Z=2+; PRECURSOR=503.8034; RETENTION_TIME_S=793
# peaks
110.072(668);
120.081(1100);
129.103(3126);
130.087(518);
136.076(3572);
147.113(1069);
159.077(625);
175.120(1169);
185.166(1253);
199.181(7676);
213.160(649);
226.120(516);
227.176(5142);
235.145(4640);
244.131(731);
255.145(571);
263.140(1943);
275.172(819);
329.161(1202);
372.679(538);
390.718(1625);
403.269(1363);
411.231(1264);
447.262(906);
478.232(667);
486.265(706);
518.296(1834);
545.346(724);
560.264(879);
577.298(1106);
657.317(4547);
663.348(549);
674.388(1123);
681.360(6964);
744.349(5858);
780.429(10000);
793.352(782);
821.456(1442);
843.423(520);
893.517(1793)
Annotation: 147.113: y1 +K, 275.172: y3 +AG, 403.269: y4 +K, 518.296: y5 +D, 681.360: y6 +Y, 780.429: y7 +V, 390.718: y7++, 893.517: y8 +L, 447.262: y8++, 227.176: b2 +LL, 129.103: y1-H2O, 130.087: y1-NH3, 663.348: y6-H2O, 199.181: a2, 185.166: LV-CO internal, 213.160: LV internal, 235.145: VY-CO internal, 244.131: DK internal, 263.140: VY internal, 478.232: YDKA internal, 136.076: imm Y
Top hit: LLVYDKAGK (confidence 99%)
Molecular formula: C47H79N11O13
Mass error: +6.3 ppm
Species: Nitratidesulfovibrio vulgaris
Precursor neutral mass: 1005.592 Da

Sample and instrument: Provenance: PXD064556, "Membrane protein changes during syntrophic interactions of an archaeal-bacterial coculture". Organisms in this study: Nitratidesulfovibrio vulgaris str. Hildenborough and Methanococcus maripaludis S2. The study examines how membrane proteins change when the methanogenic archaeon Methanococcus maripaludis grows in syntrophic coculture with the bacterium Desulfovibrio vulgaris. Monocultures of each partner and cocultures were grown anaerobically in CCMA medium to stationary phase, in 5 biological replicates each, and analysed by label-free proteomics. Recorded for this sample: material: whole cells; medium: CCMA medium, anaerobic, 37 °C; time: stationary phase. The peptides result from digestion with trypsin. Precursors were fragmented using HCD; instrument: Orbitrap Exploris 480.